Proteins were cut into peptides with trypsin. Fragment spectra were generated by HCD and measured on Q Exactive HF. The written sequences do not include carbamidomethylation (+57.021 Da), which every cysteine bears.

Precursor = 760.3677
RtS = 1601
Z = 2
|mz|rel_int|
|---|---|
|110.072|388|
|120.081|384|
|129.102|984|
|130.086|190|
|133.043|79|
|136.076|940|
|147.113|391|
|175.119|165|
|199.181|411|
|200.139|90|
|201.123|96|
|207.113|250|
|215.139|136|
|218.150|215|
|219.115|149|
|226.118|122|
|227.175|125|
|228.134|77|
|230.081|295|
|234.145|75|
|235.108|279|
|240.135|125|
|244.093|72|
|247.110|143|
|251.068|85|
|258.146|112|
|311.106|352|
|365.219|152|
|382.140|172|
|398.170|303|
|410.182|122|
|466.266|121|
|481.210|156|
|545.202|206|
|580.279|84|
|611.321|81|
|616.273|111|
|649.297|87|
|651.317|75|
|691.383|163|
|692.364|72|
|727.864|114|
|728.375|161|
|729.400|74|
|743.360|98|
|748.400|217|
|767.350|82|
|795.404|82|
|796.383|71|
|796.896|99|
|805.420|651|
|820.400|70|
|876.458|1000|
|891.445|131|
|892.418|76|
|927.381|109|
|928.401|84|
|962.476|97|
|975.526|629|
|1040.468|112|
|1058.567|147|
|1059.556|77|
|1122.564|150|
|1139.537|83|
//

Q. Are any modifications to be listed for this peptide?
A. Yes, list oxidation on M4.

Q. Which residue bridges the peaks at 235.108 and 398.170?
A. Difference 163.062, in line with tyrosine (Y) (residue mass 163.063).

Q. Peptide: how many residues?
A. Residue count: 14.

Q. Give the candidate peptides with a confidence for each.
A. YAYM[Oxidation]VAGGPQTFAK 0.99

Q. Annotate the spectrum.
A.
  120.08 Imm-F
  129.10 y1-H2O
  130.09 y1-NH3
  136.08 Imm-Y
  147.11 y1
  200.14 y2-H2O
  201.12 y2-NH3
  207.11 a2
  218.15 y2
  219.12 int. FA
  226.12 int. PQ
  228.13 int. VAG
  235.11 b2
  247.11 int. M[Oxidation]V
  311.11 int. YM[Oxidation]
  365.22 y3
  398.17 b3
  466.27 y4
  481.21 b4-CH4SO
  545.20 b4
  580.28 b5-CH4SO
  651.32 b6-CH4SO
  691.38 y6
  748.40 y7
  805.42 y8
  876.46 y9
  975.53 y10
  1058.57 y11-CH4SO
  1122.56 y11

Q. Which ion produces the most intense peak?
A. m/z 876.458 corresponds to y9, i.e. the last 9 residues (AGGPQTFAK), charge 1+.

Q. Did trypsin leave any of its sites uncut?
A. No missed cleavages.

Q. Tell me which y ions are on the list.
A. y1, y2, y3, y4, y6, y7, y8, y9, y10 and y11.

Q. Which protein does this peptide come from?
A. Peptidase S9 prolyl oligopeptidase catalytic domain-containing protein (pdam_00013452, A0A3M6TEU2, Pocillopora damicornis), residues 326 to 339 (shared; other genes: 1).